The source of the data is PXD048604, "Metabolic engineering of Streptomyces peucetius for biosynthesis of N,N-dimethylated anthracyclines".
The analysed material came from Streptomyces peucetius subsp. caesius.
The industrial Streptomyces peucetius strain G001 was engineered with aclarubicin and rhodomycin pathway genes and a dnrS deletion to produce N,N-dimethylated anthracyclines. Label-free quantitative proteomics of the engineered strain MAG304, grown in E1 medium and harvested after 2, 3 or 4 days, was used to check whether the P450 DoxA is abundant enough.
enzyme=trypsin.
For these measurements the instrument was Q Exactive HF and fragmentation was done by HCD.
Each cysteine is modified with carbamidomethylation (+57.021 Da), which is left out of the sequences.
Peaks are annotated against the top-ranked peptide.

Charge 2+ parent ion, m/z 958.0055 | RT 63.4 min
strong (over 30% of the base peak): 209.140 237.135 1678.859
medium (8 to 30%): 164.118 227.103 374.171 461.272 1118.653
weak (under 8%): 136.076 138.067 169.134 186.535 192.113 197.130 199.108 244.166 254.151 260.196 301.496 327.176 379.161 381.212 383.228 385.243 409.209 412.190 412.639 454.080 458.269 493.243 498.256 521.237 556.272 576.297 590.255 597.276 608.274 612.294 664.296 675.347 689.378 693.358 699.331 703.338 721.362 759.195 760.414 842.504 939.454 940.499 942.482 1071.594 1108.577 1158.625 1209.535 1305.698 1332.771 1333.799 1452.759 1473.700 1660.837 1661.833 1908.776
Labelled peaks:
mz,ion
209.14,a(2)
237.14,b(2)
1678.86,y(15)
227.10,internal-PE
374.17,internal-PEF
461.27,y(4)
199.11,internal-PT
1158.63,y(11)
576.30,y(5)
1071.59,y(10)
940.50,y(9)-H2O
1661.83,y(15)-NH3
1305.70,y(12)
689.38,y(6)
760.41,y(7)
1452.76,y(13)
498.26,internal-PTAID
383.23,internal-LPTA
260.20,y(2)
939.45,b(8)-H2O
1660.84,y(15)-H2O
521.24,internal-PEFF
612.29,internal-PTAIDN
Proposed sequence: HVPEFFSLPTAIDNSLK
Estimated confidence: almost certain, 99%
Modifications: none
Calculated monoisotopic mass: 1913.9887 Da
Mass error: +4.0 ppm
Cleavages seen: 10 of 16
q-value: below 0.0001
From protein: Phosphoserine aminotransferase (serC, A0ABY6I9B9)
Species: Streptomyces peucetius
Residues the ladder does not order: H1-V2, P3-E4, L8-T10, N14-S15, L16-K17